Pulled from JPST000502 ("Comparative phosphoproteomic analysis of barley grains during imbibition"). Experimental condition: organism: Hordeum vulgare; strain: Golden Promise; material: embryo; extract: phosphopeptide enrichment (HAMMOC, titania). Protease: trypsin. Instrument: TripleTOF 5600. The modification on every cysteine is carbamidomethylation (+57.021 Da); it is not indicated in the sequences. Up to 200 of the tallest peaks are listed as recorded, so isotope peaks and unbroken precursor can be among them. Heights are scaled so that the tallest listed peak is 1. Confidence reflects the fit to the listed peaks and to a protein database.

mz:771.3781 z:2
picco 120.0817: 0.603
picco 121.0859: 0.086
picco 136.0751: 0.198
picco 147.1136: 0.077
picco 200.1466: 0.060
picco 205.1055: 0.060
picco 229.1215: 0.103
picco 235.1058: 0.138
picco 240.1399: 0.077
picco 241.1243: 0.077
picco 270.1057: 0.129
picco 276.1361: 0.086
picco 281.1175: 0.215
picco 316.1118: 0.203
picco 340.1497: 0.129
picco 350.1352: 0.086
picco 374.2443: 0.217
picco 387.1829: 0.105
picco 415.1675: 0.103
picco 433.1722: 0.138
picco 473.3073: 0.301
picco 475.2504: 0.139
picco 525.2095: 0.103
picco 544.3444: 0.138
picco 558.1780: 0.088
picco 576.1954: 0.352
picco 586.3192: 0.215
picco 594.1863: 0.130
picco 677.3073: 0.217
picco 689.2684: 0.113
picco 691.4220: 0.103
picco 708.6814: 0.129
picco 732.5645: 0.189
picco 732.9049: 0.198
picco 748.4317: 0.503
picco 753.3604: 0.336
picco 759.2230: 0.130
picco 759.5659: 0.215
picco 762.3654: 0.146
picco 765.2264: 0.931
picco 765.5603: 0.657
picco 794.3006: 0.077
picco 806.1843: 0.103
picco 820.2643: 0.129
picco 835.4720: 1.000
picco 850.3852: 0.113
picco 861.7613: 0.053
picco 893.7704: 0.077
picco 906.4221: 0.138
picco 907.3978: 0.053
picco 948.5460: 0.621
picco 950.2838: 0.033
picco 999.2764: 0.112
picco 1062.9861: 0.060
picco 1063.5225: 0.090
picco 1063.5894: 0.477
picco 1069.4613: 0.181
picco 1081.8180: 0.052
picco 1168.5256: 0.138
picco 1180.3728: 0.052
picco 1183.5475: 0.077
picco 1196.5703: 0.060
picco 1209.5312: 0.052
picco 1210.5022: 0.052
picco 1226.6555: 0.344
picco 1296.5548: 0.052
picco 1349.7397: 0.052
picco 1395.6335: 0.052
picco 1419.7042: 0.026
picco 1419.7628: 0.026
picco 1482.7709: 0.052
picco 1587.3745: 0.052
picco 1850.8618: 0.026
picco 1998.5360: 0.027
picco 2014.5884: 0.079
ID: EGEYDLSGFAVGAVK [0.99]
Molecular formula: C69H104N16O24 | Calculated monoisotopic mass: 1540.7409 Da | Error: +0.5 ppm | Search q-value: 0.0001 | Neutral mass: 1540.742 Da | Order not fixed by the main ion series: E1-E3, G12-A13
Peak annotations:
120.08  immonium F
121.09  immonium F 13C
136.08  immonium Y
147.11  y1
229.12  internal DL
276.14  internal GFA
316.11  b3
350.14  internal GEY
374.24  y4
473.31  y5
544.34  y6
576.20  b5-H2O
689.27  b6-H2O
691.42  y7
748.43  y8
762.37  parent-H2O²⁺
835.47  y9
948.55  y10
1063.59  y11
1069.46  b10
1168.53  b11
1226.66  y12
1296.55  b13
1395.63  b14